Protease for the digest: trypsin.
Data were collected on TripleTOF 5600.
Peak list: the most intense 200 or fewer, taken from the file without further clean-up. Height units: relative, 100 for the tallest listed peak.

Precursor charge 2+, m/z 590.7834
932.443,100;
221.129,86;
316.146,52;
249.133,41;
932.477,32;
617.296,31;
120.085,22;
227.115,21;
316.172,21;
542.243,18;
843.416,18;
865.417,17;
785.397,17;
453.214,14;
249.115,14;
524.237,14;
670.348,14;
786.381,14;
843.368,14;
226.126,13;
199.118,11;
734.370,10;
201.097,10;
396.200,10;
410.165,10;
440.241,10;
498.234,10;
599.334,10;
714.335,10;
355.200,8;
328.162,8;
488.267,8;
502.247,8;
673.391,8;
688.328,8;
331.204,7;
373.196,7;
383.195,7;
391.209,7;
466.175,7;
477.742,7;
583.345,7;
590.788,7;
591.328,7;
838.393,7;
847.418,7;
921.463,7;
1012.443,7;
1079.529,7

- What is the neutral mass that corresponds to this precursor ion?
  Taking the proton mass 1.00728 off the m/z and then multiplying by 2 gives 1179.552 Da.

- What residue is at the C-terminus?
  A = alanine.

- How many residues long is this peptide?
  A total of 10 residues.

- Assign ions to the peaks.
  120.085: imm. F | 201.097: y2-H2O | 221.129: a2 | 249.115: b2 | 316.146: y3 | 355.200: int KPE | 396.200: b3 | 524.237: y5-H2O | 542.243: y5 | 590.788: prec²⁺ | 670.348: y6 | 785.397: y7 | 847.418: b7-H2O | 865.417: b7 | 932.443: y8 | 1079.529: y9

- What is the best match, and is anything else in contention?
  TFFDKPEPEA
Confidence in the match: 99%